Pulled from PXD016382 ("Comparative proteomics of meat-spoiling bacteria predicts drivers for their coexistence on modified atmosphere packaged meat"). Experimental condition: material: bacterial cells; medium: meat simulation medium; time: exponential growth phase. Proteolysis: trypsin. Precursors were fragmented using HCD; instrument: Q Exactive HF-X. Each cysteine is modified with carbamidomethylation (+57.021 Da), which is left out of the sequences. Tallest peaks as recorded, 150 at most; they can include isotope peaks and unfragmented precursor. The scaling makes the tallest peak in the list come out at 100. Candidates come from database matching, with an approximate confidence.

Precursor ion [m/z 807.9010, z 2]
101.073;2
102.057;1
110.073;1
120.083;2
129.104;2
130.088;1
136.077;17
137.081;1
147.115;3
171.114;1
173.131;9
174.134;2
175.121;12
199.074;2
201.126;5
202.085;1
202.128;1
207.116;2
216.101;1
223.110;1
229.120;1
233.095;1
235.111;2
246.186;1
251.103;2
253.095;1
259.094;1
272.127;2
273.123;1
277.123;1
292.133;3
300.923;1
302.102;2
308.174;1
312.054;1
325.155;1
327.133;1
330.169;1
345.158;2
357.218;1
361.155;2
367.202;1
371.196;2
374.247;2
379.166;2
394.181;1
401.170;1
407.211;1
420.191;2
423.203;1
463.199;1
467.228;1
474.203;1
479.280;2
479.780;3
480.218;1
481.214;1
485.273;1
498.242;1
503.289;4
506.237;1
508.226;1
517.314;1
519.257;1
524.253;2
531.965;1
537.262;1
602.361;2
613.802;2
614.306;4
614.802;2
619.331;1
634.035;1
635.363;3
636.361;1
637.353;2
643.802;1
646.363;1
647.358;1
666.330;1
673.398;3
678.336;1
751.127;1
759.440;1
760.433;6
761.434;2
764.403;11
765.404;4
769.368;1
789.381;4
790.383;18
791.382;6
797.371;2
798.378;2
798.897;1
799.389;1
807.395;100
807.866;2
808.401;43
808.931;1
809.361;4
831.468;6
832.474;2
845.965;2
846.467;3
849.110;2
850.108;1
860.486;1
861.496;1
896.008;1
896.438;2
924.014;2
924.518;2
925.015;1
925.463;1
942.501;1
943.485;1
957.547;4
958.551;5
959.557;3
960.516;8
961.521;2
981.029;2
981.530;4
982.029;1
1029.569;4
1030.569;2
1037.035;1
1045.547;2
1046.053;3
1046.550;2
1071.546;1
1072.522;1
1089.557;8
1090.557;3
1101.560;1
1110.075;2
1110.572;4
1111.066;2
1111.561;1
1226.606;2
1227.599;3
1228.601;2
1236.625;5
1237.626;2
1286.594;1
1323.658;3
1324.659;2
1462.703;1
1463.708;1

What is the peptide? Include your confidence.
AGYSFEEASAVEQVK, probability 99%

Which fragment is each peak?
136.077: imm. Y; 960.516: y9; 1089.557: y10; 760.433: y7; 831.468: y8; 1236.625: y11; 503.289: y4; 1323.658: y12; 1090.557: y10 13C; 147.115: y1; 292.133: b3; 673.398: y6; 120.083: imm. F; 602.361: y5; 361.155: b4-H2O; 961.521: y9 13C; 379.166: b4; 101.073: a2; 129.104: y1-H2O; 1237.626: y11 13C; 1324.659: y12 13C; 832.474: y8 13C; 761.434: y7 13C; 374.247: y3; 246.186: y2; 1071.546: y10-H2O; 130.088: y1-NH3; 102.057: imm. E; 943.485: y9-NH3; 137.081: imm. Y 13C; 942.501: y9-H2O; 798.897: prec-H2O^2+; 1072.522: y10-NH3; 508.226: b5-H2O; 357.218: y3-NH3; 485.273: y4-H2O

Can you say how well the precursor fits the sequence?
m/z (calc) = 807.8859; error = +18.6 ppm.

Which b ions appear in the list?
b3 and b4.

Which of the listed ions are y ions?
y1, y2, y3, y4, y5, y6, y7, y8, y9, y10, y11 and y12.

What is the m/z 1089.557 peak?
m/z 1089.557 is identified as y10, representing the last 10 residues (EEASAVEQVK), charge 1+.